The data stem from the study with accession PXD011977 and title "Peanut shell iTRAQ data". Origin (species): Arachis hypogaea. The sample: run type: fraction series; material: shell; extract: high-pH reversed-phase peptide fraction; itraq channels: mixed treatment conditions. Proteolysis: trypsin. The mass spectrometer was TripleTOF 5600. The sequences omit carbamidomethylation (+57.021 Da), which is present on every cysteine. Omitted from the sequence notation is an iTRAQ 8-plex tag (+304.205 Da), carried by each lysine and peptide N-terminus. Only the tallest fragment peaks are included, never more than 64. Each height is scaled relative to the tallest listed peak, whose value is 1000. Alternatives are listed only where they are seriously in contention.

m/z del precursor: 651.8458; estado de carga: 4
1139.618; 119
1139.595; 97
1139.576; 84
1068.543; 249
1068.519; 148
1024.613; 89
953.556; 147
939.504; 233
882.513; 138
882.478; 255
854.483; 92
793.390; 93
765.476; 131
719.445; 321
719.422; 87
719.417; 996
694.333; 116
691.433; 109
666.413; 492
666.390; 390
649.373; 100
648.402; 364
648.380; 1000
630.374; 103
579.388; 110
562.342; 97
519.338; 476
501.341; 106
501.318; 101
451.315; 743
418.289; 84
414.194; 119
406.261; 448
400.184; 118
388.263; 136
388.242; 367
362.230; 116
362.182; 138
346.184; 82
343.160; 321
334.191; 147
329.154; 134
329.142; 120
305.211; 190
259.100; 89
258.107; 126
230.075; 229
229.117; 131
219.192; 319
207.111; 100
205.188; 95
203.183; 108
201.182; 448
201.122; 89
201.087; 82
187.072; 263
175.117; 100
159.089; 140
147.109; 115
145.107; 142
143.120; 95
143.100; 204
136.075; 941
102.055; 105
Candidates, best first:
#1 TIEAYGEAVNDLATSVSQK | very strong
Chemical formula: C99[13C]14H186N28[15N]2O39; Precursor error: -13.9 ppm; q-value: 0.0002; Neutral mass: 2603.354 Da
Annotation: imm E = 102.055, imm Y = 136.075, int GE = 187.072, int EA = 201.087, int DL-28 = 201.122, int DL = 229.117, int ND = 230.075, int GEA = 258.107, tag ion = 305.211, int NDL = 343.160, int AVND = 400.184, b1 = 406.261, int EAVN = 414.194, y1 = 451.315, b2-18 = 501.341, b2 = 519.338, y2-17 = 562.342, y2 = 579.388, b3-18 = 630.374, b3 = 648.380, y3-18 = 648.402, y3-17 = 649.373, y3 = 666.413, b4 = 719.422, y4 = 765.476, b5 = 882.478, b6 = 939.504, y6 = 953.556, y7 = 1024.613, b7 = 1068.543, b8 = 1139.595